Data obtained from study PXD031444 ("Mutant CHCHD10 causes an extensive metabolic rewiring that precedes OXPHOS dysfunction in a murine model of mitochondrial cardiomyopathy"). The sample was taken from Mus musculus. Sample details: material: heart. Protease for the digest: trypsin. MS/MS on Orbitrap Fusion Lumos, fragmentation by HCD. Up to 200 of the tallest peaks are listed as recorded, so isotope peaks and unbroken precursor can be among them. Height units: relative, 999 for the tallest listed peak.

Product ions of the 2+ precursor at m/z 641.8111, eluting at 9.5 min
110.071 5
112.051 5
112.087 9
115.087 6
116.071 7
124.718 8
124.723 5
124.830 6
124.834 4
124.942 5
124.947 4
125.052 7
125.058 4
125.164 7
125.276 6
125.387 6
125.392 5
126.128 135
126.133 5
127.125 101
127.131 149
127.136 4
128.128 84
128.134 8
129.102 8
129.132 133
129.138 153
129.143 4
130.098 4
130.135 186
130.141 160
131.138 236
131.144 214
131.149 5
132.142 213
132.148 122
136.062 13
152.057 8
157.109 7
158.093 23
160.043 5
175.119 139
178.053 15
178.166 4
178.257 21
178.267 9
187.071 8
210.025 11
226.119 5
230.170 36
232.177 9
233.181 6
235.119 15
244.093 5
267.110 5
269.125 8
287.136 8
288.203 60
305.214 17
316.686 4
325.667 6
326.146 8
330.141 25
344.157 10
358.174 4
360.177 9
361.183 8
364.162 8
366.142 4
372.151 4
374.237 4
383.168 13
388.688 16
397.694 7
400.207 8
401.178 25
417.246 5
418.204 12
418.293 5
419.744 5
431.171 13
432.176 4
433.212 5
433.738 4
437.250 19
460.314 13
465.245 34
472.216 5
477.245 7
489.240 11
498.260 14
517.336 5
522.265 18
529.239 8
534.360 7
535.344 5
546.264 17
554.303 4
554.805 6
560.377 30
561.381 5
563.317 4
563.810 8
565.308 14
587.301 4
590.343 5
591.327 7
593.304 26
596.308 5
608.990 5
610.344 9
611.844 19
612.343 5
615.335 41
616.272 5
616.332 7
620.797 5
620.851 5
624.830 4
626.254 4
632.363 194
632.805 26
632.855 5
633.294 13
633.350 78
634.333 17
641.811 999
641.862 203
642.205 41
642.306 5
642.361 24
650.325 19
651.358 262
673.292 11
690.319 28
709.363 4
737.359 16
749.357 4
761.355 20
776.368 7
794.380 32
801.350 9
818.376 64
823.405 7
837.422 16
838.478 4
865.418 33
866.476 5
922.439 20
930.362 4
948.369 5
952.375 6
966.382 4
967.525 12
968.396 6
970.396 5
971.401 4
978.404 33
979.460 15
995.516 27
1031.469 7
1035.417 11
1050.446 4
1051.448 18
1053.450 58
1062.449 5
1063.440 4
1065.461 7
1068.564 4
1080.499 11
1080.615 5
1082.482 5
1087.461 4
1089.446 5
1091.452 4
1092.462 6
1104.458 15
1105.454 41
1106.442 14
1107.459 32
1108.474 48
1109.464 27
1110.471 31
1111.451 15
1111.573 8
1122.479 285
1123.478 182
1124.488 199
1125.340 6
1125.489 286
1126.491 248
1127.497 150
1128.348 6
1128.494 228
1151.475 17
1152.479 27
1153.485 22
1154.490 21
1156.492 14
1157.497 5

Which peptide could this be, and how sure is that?
(tmtpro)-C(cam)GAGSGAGGER
Certainty: 0.99

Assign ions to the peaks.
112.087 is imm(R-NH3) | 126.128 is reporter | 126.133 is reporter | 127.125 is reporter | 127.131 is reporter | 127.136 is reporter | 128.128 is reporter | 128.134 is reporter | 129.132 is reporter | 129.138 is reporter | 129.143 is reporter | 130.135 is reporter | 130.141 is reporter | 131.138 is reporter | 131.144 is reporter | 131.149 is reporter | 132.142 is reporter | 132.148 is reporter | 157.109 is y1-H2O | 158.093 is y1-NH3 | 175.119 is y1 | 244.093 is int. GGE | 287.136 is y2-NH3 | 305.214 is intact tag | 344.157 is y3-NH3 | 401.178 is y4-NH3 | 418.204 is y4 | 437.250 is a1 | 465.245 is b1 | 472.216 is y5-NH3 | 489.240 is y5 | 522.265 is b2 | 529.239 is y6-NH3 | 546.264 is y6 | 565.308 is a3 | 593.304 is b3 | 616.272 is y7-NH3 | 632.805 is prec-H2O++ | 633.294 is y7 | 641.811 is prec++ | 650.325 is b4 | 673.292 is y8-NH3 | 690.319 is y8 | 709.363 is a5 | 737.359 is b5 | 761.355 is y9 | 776.368 is b6-H2O | 794.380 is b6 | 801.350 is y10-NH3 | 818.376 is y10 | 837.422 is a7 | 865.418 is b7 | 922.439 is b8 | 979.460 is b9
Probable second peptide in the scan: (tmtpro)-RGDPHELR/2 at m/z 642.36, with 288.203 is y2 | 417.246 is y3 | 554.303 is y4 | 651.358 is y5 | 823.405 is y7